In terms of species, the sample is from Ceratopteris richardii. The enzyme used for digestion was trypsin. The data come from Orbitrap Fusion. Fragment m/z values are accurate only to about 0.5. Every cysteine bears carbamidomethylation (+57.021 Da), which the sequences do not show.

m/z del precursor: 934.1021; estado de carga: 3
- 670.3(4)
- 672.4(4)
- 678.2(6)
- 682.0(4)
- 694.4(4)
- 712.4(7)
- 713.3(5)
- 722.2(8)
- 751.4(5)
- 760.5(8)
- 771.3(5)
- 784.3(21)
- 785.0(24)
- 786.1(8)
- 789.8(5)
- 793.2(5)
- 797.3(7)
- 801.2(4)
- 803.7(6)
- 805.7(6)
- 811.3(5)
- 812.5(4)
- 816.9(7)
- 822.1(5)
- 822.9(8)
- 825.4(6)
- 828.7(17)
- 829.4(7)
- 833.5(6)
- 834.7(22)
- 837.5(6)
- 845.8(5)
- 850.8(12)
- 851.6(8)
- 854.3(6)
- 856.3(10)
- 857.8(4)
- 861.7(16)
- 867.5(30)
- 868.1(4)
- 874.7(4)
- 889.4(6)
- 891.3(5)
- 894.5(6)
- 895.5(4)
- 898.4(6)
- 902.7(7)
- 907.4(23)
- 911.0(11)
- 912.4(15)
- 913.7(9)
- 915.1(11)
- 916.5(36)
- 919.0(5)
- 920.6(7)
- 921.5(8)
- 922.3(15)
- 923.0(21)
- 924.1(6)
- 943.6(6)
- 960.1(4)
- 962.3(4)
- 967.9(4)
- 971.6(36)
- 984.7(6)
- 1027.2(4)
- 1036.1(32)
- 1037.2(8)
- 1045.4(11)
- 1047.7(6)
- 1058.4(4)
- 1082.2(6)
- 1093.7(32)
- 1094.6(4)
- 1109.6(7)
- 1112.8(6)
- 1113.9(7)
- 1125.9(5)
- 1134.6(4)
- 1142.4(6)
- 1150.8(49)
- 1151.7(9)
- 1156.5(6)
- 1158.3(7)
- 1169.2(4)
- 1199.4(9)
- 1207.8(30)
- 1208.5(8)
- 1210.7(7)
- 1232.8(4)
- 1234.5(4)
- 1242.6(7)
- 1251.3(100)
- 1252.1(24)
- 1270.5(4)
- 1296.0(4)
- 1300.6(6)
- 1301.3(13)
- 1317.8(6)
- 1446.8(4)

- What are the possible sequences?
    EAVSNNDEGALEQLDAVFHDLEEQK (secure)

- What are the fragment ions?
  1045.4 y8, 722.2 y12^2, 850.8 y14^2, 907.4 y15^2, 971.6 y17^2, 1036.1 y18^2, 1093.7 y19^2, 1150.8 y20^2, 1207.8 y21^2, 1251.3 y22^2, 834.7 y22^3, 867.5 y23^3, 916.5 b9, 1199.4 b22^2, 784.3 b15-H2O^2